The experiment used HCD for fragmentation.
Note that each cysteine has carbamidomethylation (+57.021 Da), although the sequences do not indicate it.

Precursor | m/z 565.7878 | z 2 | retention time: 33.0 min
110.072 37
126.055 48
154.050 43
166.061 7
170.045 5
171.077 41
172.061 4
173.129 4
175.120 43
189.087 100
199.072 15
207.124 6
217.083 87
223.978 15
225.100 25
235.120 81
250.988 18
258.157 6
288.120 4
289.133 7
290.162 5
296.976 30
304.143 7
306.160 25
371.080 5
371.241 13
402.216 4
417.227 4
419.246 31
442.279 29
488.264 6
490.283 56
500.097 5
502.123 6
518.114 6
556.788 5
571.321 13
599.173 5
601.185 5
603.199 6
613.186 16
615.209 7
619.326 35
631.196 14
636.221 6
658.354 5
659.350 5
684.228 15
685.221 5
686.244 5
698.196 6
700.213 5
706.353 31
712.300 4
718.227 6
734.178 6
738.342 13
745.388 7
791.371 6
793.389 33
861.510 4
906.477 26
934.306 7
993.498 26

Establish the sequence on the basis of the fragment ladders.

The uncharged mass of the precursor at m/z 565.7878 (2+) is 1129.561 Da.

Series: y; read from: C-terminus; start: water plus a proton (19.018):
y1 175.120: +156.102 = R
y2 306.160: +131.040 = M
y3 419.246: +113.086 = L/I
y4 490.283: +71.037 = A
y5 619.326: +129.043 = E
y6 706.353: +87.027 = S
y7 793.389: +87.036 = S
y8 906.477: +113.088 = L/I
y9 993.498: +87.021 = S
Remaining mass between the last y ion and MH+: 137.07 = H

The spectrum is assigned to HSLSSEALMR, calculated mass 1129.555 Da. The steps do not tell L from I, so the letters chosen there are not shown by the ladders.

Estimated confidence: 99%
Identified fragments: 110.07 immonium H, 175.12 y1, 225.10 b2, 288.12 internal SEA, 289.13 y2-NH3, 306.16 y2, 402.22 y3-NH3, 419.25 y3, 490.28 y4, 619.33 y5, 706.35 y6, 793.39 y7, 906.48 y8, 993.50 y9